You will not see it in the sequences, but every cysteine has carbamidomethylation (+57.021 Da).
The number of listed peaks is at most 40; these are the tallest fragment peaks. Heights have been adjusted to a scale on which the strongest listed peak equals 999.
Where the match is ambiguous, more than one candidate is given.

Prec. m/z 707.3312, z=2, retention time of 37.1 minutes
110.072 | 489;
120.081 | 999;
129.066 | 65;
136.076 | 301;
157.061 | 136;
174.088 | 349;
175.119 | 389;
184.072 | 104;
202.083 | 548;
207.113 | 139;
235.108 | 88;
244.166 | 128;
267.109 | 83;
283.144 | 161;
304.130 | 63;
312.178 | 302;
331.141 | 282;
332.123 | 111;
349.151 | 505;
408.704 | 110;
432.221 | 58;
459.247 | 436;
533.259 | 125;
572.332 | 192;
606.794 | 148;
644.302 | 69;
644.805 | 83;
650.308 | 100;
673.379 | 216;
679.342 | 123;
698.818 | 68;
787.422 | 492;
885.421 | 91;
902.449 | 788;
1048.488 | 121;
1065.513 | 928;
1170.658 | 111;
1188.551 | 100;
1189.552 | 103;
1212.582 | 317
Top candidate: NSFYDNTIFHR
Est. probability: 0.99
Elemental formula: C64H88N18O19 | Mass error: +0.4 ppm | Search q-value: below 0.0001 | Organism: Photorhabdus laumondii | Measured neutral mass: 1412.648 Da
Assigned peaks: 175.119 y1; 312.178 y2; 459.247 y3; 572.332 y4; 673.379 y5; 787.422 y6; 902.449 y7; 1065.513 y8; 533.259 y8^2; 1212.582 y9; 606.794 y9^2; 650.308 y10^2; 202.083 b2; 349.151 b3; 885.421 y7-NH3; 1048.488 y8-NH3; 184.072 b2-H2O; 331.141 b3-H2O; 332.123 b3-NH3; 174.088 a2; 698.818 precursor-NH3^2; 207.113 SF-CO internal; 235.108 SF internal; 110.072 Imm-H; 120.081 Imm-F; 136.076 Imm-Y

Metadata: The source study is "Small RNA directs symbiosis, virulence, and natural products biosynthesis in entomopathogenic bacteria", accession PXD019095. Source species: Photorhabdus laumondii. Digestion was done with trypsin. MS/MS acquired on Q Exactive.